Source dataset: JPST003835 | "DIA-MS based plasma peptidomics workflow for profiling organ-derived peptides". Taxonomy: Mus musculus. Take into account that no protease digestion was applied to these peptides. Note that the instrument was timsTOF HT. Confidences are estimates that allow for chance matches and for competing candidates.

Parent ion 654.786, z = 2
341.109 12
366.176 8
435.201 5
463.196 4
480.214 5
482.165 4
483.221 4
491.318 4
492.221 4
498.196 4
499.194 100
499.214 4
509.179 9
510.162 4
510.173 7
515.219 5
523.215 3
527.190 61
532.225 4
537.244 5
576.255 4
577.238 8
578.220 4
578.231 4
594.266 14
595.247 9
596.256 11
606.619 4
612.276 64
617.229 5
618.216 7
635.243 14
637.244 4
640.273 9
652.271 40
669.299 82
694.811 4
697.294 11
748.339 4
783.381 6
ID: (-17.03)-QNDWIGPPNNNG (prob. 0.90)
Modified residues: cyclisation to pyroglutamate on the N-terminus
Formula: C56H77N17O20
Intensity explained: 75%
Bond coverage: 5 of 11
Observed mass: 1307.557 Da
Peak assignments:
ion	m/z
a4	499.194
y7	669.299
y6	612.276
b4	527.190
y7-NH3	652.271
b3	341.109
b6	697.294
y6-NH3	595.247
b4-H2O	509.179
b5	640.273
int. GPPN	366.176
int. PPNNN	537.244
y5	515.219
b4-NH3	510.162
y5-NH3	498.196